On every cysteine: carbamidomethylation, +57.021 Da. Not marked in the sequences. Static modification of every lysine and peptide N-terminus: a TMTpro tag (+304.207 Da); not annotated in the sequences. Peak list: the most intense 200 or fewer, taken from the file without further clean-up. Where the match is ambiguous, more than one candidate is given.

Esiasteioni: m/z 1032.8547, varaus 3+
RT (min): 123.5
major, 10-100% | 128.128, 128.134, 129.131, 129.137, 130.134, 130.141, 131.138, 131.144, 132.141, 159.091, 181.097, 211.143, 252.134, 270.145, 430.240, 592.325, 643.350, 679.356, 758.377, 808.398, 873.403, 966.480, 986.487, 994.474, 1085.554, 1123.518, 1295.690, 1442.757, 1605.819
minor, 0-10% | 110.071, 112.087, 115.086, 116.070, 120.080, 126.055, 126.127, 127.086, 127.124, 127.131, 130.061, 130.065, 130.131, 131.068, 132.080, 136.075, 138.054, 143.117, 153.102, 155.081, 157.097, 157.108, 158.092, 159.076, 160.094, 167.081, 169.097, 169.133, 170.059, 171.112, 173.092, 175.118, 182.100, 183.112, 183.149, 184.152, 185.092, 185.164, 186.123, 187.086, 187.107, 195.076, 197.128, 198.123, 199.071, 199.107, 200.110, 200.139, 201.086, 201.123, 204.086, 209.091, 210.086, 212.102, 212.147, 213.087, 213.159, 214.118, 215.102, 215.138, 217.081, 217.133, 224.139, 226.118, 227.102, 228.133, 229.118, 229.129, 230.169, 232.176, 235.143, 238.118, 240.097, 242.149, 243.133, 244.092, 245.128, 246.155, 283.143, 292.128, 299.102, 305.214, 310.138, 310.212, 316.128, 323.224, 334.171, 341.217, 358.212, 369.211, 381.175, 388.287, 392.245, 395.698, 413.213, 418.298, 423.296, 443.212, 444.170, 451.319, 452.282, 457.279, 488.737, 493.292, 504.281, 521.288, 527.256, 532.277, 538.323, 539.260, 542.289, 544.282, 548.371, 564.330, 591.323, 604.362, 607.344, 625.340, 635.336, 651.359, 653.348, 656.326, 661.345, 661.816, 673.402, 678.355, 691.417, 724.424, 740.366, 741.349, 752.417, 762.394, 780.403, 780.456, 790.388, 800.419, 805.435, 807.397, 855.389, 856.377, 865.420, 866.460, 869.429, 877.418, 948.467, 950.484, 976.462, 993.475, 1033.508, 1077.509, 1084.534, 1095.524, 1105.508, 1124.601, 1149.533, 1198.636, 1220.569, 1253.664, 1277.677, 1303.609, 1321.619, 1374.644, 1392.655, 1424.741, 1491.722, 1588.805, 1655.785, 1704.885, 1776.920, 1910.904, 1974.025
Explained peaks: 112.087 immonium R-NH3; 120.080 immonium F; 126.127 reporter; 127.124 reporter; 127.131 reporter; 128.128 reporter; 128.134 reporter; 129.131 reporter; 129.137 reporter; 130.131 reporter; 130.134 reporter; 130.141 reporter; 131.138 reporter; 131.144 reporter; 132.141 reporter; 136.075 immonium Y; 143.117 internal AV-CO; 155.081 internal TA-H2O; 157.097 internal PS-CO; 157.108 y1-H2O+; 158.092 y1-NH3+; 159.076 internal AS; 159.091 immonium W; 160.094 immonium W isotope; 167.081 internal PS-H2O; 171.112 internal AV; 173.092 internal TA; 175.118 y1+; 181.097 internal PT-H2O; 182.100 internal PT-H2O isotope; 183.149 internal PL-CO; 184.152 internal PL-CO isotope; 185.092 internal PS; 185.164 internal LV-CO; 186.123 internal VN-CO; 187.107 internal DV-CO; 199.071 internal SE-H2O; 199.107 internal PT; 200.110 internal PT isotope; 201.086 internal EA; 201.123 internal LD-CO; 209.091 internal EP-H2O; 211.143 internal PL; 212.102 internal NP; 212.147 internal PL isotope; 213.159 internal LV; 214.118 internal VN; 215.102 internal DV; 217.081 internal SE; 217.133 internal FP-CO; 227.102 internal EP; 229.118 internal LD; 229.129 y2-NH3+; 245.128 internal FP; 246.155 y2+; 252.134 internal PTA-H2O; 270.145 internal PTA; 305.214 cleaved tag; 310.212 internal PLV; 316.128 internal EW; 358.212 internal FPL; 369.211 internal PTAV; 392.245 b1+; 413.213 y4-NH3+; 423.296 internal PLVL; 430.240 y4+; 443.212 internal VLDD; 444.170 internal DDVN; 457.279 internal FPLV; 493.292 a2+; 521.288 b2+; 527.256 y5-NH3+; 532.277 internal PTAVY; 538.323 internal PLVLD; 544.282 y5+; 564.330 a3+; 592.325 b3+; 625.340 y6-H2O+; 643.350 y6+; 651.359 a4+; 653.348 internal PLVLDD; 661.345 b4-H2O+; 679.356 b4+; 740.366 y7-H2O+; 741.349 y7-NH3+; 758.377 y7+; 780.403 a5+; 790.388 b5-H2O+; 808.398 b5+; 855.389 y8-H2O+; 856.377 y8-NH3+; 873.403 y8+; 966.480 a6+; 976.462 b6-H2O+; 986.487 y9+; 994.474 b6+; 1085.554 y10+; 1095.524 a7+; 1105.508 b7-H2O+; 1123.518 b7+; 1198.636 y11+; 1220.569 b8+; 1277.677 y12-H2O+; 1295.690 y12+; 1303.609 b9-H2O+; 1321.619 b9+; 1374.644 b10-H2O+; 1392.655 b10+; 1424.741 y13-H2O+; 1442.757 y13+; 1491.722 b11+; 1588.805 y14-NH3+; 1605.819 y14+; 1704.885 y15+; 1974.025 y18+
Call: SEASEWEPTAVYFPLVLDDVNPSAR, 0.99
Modified residues: only the fixed ones | Theoretical neutral mass: 3095.5412 Da | Mass error: +0.3 ppm | Intensity explained: 89% | Bonds covered: 23 of 24 | Source protein: Discoidin domain-containing receptor 2 (Ddr2, Q62371)

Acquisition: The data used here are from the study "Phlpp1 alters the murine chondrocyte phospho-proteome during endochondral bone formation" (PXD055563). Sample from Mus musculus. Recorded for this sample: material: chondrocytes; extract: total protein (unenriched); fraction: 11. The sample was digested using trypsin. These spectra were measured on Orbitrap Fusion Lumos.